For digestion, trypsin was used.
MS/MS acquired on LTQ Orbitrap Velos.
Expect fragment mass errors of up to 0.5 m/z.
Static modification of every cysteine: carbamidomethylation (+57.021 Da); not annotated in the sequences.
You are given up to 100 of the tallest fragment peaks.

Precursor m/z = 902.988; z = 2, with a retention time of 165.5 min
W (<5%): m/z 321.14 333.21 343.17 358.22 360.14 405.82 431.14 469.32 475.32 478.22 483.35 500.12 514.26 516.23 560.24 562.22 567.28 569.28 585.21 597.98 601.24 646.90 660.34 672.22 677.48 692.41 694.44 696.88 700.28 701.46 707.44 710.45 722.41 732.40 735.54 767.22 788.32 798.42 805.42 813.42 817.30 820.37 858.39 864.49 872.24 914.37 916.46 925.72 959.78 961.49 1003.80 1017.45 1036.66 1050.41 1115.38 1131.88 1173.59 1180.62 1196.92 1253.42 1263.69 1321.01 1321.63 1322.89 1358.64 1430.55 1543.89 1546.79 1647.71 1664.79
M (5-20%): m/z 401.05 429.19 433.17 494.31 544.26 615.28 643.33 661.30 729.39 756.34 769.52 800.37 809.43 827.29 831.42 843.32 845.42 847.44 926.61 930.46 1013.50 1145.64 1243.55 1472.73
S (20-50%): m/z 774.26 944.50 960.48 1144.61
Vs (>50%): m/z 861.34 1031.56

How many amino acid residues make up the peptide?
Its length is 17 residues.

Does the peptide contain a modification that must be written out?
Nope.

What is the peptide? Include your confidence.
EFGIDVLAVSPNMVVSK
Conf.: very high

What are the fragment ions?
333.21 y_3
677.48 y_6
861.34 y_8
960.48 y_9
1031.56 y_10
1144.61 y_11
1243.55 y_12
1358.64 y_13
562.22 b_5
661.30 b_6
845.42 b_8
944.50 b_9
1472.73 b_14
660.34 y_6-NH3
843.32 y_8-H2O
429.19 b_4-H2O
544.26 b_5-H2O
643.33 b_6-H2O
926.61 b_9-H2O
916.46 a_9
756.34 b_7-H2O or y_7-H2O
774.26 y_7 or b_7
961.49 y_9 isotope
1145.64 y_11 isotope